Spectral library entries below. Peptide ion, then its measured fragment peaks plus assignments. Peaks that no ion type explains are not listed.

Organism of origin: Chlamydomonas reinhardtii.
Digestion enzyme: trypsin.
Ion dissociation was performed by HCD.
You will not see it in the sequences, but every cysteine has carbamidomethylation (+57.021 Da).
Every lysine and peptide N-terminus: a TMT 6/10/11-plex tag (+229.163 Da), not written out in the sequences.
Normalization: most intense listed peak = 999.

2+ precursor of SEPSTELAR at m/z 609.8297
175.118 / 999 y1
773.412 / 861 y7
860.416 / 817 b6
230.169 / 686 whole tag
446.243 / 607 b2
359.239 / 285 y3
158.092 / 272 y1-NH3
418.247 / 260 a2
731.374 / 225 b5
317.201 / 224 b1
973.499 / 194 b7
600.823 / 186 parent-H2O^2
713.364 / 179 b5-H2O
832.421 / 175 a6
229.128 / 172 y2-NH3
112.087 / 138 immonium R-NH3
246.155 / 108 y2
842.406 / 93 b6-H2O
902.455 / 92 y8
703.382 / 92 a5
415.180 / 90 int(EPST)
289.206 / 86 a1
630.326 / 53 b4
Reliability: 99%

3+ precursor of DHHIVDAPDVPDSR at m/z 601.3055
482.254 / 999 b2
110.071 / 932 immonium H
262.150 / 830 y2
310.160 / 674 b3^2
573.297 / 519 y5
619.312 / 403 b3
345.196 / 288 b1
856.413 / 255 y8
213.086 / 176 int(PD)
785.376 / 176 y7
473.749 / 163 b6^2
366.702 / 163 b4^2
454.259 / 132 a2
474.227 / 131 y4
457.202 / 129 y4-NH3
971.439 / 124 y9
1070.507 / 117 y10
591.318 / 113 a3
175.118 / 104 y1
688.323 / 74 y6
464.243 / 73 b2-H2O
301.155 / 63 b3-H2O^2
946.490 / 55 b6
312.154 / 54 int(PDV)
245.123 / 50 y2-NH3
732.395 / 43 b4
416.236 / 37 b5^2
275.124 / 36 int(HH)
284.123 / 31 int(DAP)
185.091 / 30 int(PD-CO)
Reliability: 99%

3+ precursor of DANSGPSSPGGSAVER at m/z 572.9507
772.393 / 999 y8
674.329 / 972 b5
230.170 / 472 whole tag
175.119 / 416 y1
300.152 / 397 int(AVE)
530.276 / 388 b3
617.308 / 294 b4
386.700 / 209 y8^2
416.233 / 197 b2
656.318 / 185 b5-H2O
112.087 / 177 immonium R-NH3
589.313 / 166 a4
946.455 / 158 y10
155.081 / 138 int(GP)
345.196 / 136 b1
657.301 / 107 b5-NH3
840.403 / 104 b7-H2O
859.421 / 95 y9
646.336 / 92 a5
858.416 / 84 b7
370.171 / 78 int(PGGSA)
830.421 / 76 a7
599.296 / 76 b4-H2O
Reliability: 99%

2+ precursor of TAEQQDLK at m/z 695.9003
230.169 / 999 whole tag
489.358 / 843 y2
902.438 / 802 b6
376.274 / 419 y1
531.295 / 375 b3
331.216 / 298 b1
659.354 / 266 b4
1060.582 / 220 y7
402.253 / 214 b2
860.498 / 178 y5
686.894 / 175 parent-H2O^2
787.411 / 164 b5
303.222 / 155 a1
604.385 / 154 y3
732.444 / 142 y4
1015.519 / 128 b7
989.545 / 120 y6
687.386 / 110 parent-NH3^2
503.301 / 100 a3
631.360 / 93 a4
374.259 / 74 a2
843.476 / 38 y5-NH3
759.417 / 34 a5
Reliability: 99%